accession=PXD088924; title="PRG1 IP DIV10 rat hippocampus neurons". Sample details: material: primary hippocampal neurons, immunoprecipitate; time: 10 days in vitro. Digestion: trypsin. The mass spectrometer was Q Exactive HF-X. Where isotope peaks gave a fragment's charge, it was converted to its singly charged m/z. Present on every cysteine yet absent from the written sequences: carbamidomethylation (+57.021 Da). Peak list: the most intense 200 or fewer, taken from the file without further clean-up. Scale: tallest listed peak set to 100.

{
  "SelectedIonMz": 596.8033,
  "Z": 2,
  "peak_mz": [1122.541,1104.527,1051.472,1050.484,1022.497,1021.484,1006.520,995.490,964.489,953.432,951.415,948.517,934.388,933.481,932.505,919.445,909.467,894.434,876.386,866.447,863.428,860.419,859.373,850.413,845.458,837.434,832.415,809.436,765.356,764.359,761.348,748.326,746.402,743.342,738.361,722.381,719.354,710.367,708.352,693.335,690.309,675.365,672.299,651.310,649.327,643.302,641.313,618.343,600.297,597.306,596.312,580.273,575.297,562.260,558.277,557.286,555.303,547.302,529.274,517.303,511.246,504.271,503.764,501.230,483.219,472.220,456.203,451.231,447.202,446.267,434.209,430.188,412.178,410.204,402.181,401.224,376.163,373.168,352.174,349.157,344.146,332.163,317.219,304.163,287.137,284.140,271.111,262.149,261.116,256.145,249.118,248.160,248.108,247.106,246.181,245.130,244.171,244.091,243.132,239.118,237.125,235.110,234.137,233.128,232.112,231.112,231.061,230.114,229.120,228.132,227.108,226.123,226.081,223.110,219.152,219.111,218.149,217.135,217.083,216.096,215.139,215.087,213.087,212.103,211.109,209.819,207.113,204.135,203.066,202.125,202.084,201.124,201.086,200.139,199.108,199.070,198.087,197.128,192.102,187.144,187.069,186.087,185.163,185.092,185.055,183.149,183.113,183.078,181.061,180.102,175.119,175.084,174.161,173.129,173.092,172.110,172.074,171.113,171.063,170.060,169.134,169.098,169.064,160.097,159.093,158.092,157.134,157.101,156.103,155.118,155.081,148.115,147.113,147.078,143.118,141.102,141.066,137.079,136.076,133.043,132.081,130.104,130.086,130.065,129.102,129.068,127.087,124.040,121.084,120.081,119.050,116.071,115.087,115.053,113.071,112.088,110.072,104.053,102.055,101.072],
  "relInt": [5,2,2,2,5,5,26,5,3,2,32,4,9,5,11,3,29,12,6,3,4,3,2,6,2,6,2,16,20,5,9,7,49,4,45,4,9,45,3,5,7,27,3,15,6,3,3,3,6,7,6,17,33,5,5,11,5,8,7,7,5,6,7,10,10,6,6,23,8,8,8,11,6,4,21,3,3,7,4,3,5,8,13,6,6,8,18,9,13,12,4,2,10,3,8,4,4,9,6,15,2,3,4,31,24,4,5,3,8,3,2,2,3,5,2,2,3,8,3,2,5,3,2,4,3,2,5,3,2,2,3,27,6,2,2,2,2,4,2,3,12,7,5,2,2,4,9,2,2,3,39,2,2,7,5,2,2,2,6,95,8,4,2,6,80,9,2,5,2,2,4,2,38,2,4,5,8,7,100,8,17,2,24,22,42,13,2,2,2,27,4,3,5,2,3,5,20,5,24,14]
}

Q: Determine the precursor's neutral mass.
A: Result 1191.592 Da; calc: (m/z − 1.00728) × 2.

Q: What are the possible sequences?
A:
* WPYAGTAEAVK (almost certain, 99%)

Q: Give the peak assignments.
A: y1 = 147.113; y2 = 246.181; y3 = 317.219; y4 = 446.267; y5 = 517.303; y6 = 618.343; y7 = 675.365; y8 = 746.402; y9 = 909.467; y10 = 1006.520; y10++ = 503.764; b2 = 284.140; b3 = 447.202; b8 = 876.386; y1-H2O = 129.102; y1-NH3 = 130.086; a2 = 256.145; int(AGT-H2O) = 212.103; int(AGT) = 230.114; int(PYA) = 332.163; immonium E = 102.055; immonium Y = 136.076; immonium W = 159.093; y1-H2O iso1 = 130.104; immonium Y iso1 = 137.079; y1 iso1 = 148.115; immonium W iso1 = 160.097